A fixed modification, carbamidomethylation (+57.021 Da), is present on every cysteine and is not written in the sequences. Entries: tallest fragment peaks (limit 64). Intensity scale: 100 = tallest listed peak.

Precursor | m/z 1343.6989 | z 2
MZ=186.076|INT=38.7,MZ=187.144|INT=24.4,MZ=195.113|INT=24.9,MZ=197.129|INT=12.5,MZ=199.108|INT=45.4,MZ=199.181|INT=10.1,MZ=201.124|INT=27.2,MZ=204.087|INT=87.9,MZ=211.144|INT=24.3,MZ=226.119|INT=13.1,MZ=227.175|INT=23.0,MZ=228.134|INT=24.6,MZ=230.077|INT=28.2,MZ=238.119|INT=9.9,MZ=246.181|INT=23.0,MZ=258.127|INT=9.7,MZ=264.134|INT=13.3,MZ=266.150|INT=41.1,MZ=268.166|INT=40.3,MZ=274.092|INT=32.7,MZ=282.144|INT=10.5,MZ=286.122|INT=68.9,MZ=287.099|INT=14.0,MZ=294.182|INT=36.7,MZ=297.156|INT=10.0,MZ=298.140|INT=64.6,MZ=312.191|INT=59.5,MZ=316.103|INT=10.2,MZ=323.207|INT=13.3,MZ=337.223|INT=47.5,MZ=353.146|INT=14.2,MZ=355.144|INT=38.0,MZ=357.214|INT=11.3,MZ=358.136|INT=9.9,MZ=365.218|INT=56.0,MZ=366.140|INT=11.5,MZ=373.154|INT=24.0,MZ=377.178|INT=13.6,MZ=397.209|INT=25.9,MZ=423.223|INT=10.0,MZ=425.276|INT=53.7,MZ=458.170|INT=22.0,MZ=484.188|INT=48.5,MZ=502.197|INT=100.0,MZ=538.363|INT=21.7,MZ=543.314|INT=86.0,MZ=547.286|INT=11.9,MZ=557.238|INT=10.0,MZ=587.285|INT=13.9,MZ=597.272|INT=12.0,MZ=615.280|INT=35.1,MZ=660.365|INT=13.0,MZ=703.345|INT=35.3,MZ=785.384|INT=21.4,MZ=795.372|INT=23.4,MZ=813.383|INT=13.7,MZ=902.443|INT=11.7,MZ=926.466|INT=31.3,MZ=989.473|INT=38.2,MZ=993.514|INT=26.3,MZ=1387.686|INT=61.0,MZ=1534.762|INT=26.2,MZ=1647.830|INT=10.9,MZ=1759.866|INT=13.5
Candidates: {"IPGMSQ(deam)PTILLFPTTVSAQCPAEVK": "probable"}
Mods: deamidation on Q6
Formula: C120H196N28O37S2
Theoretical neutral mass: 2685.3758 Da
Precursor error: +2.8 ppm
Bond coverage: 13 of 24
Measured neutral mass: 2685.383 Da
Residues whose order the peaks leave open: I1-P2, M4-Q6, P7-T8, P13-V16, A18-Q19, P21-E23, V24-K25
Peak identities:
MZ=186.076|INT=38.7 ?,MZ=187.144|INT=24.4 ?,MZ=195.113|INT=24.9 ?,MZ=197.129|INT=12.5 ?,MZ=199.108|INT=45.4 ?,MZ=199.181|INT=10.1 ?,MZ=201.124|INT=27.2 ?,MZ=204.087|INT=87.9 ?,MZ=211.144|INT=24.3 b(2),MZ=226.119|INT=13.1 ?,MZ=227.175|INT=23.0 ?,MZ=228.134|INT=24.6 ?,MZ=230.077|INT=28.2 ?,MZ=238.119|INT=9.9 ?,MZ=246.181|INT=23.0 y(2),MZ=258.127|INT=9.7 ?,MZ=264.134|INT=13.3 ?,MZ=266.150|INT=41.1 ?,MZ=268.166|INT=40.3 b(3),MZ=274.092|INT=32.7 ?,MZ=282.144|INT=10.5 ?,MZ=286.122|INT=68.9 PGM internal,MZ=287.099|INT=14.0 ?,MZ=294.182|INT=36.7 PTI-H2O internal,MZ=297.156|INT=10.0 ?,MZ=298.140|INT=64.6 PAE internal,MZ=312.191|INT=59.5 PTI internal,MZ=316.103|INT=10.2 ?,MZ=323.207|INT=13.3 ?,MZ=337.223|INT=47.5 ?,MZ=353.146|INT=14.2 ?,MZ=355.144|INT=38.0 ?,MZ=357.214|INT=11.3 y(3)-H2O,MZ=358.136|INT=9.9 ?,MZ=365.218|INT=56.0 ?,MZ=366.140|INT=11.5 ?,MZ=373.154|INT=24.0 PGMS internal,MZ=377.178|INT=13.6 ?,MZ=397.209|INT=25.9 PAEV internal,MZ=423.223|INT=10.0 ?,MZ=425.276|INT=53.7 PTIL internal,MZ=458.170|INT=22.0 CPAE internal,MZ=484.188|INT=48.5 ?,MZ=502.197|INT=100.0 PGMSQ(deam) internal,MZ=538.363|INT=21.7 PTILL internal,MZ=543.314|INT=86.0 y(5),MZ=547.286|INT=11.9 ?,MZ=557.238|INT=10.0 ?,MZ=587.285|INT=13.9 a(6),MZ=597.272|INT=12.0 b(6)-H2O,MZ=615.280|INT=35.1 b(6),MZ=660.365|INT=13.0 ?,MZ=703.345|INT=35.3 y(6),MZ=785.384|INT=21.4 a(8),MZ=795.372|INT=23.4 b(8)-H2O,MZ=813.383|INT=13.7 b(8),MZ=902.443|INT=11.7 y(8),MZ=926.466|INT=31.3 b(9),MZ=989.473|INT=38.2 y(9),MZ=993.514|INT=26.3 ?,MZ=1387.686|INT=61.0 y(13),MZ=1534.762|INT=26.2 y(14),MZ=1647.830|INT=10.9 y(15),MZ=1759.866|INT=13.5 ?

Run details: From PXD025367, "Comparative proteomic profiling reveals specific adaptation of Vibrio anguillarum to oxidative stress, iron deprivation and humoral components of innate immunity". Sample details: organism: Vibrio anguillarum. Enzymatic digestion was performed using trypsin. Spectra were recorded on Q Exactive using HCD fragmentation.